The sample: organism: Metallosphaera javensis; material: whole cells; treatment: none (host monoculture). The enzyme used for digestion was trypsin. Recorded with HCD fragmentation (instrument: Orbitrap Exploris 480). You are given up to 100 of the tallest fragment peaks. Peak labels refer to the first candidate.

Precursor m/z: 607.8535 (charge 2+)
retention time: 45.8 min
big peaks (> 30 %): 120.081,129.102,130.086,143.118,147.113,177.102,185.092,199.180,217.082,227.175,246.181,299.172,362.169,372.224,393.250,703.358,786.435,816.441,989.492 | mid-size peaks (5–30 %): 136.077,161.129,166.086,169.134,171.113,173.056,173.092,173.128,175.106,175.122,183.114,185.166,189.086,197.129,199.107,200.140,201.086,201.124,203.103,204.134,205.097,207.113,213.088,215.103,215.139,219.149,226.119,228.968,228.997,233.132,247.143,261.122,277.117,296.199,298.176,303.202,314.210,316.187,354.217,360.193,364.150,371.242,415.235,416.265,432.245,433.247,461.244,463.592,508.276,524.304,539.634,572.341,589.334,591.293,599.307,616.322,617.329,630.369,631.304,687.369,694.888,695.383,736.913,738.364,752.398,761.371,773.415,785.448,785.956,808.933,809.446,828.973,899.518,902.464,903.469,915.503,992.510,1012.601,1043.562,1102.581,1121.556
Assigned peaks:
147.113,y1 +K
372.224,y3 +PQ
572.341,y5 +SL
687.369,y6 +D
786.435,y7 +V
899.518,y8 +L
1012.601,y9 +L
203.103,b2 +TT
316.187,b3 +L
129.102,y1-18
130.086,y1-17
185.092,b2-18
298.176,b3-18
175.106,a2
Best match: TTLLVDSLPQK
Confidence: almost certain
Modified residues: none | Monoisotopic mass: 1213.6918 Da | Precursor error: +0.5 ppm | Bonds covered: 7 of 10 | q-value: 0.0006 | Measured neutral mass: 1213.692 Da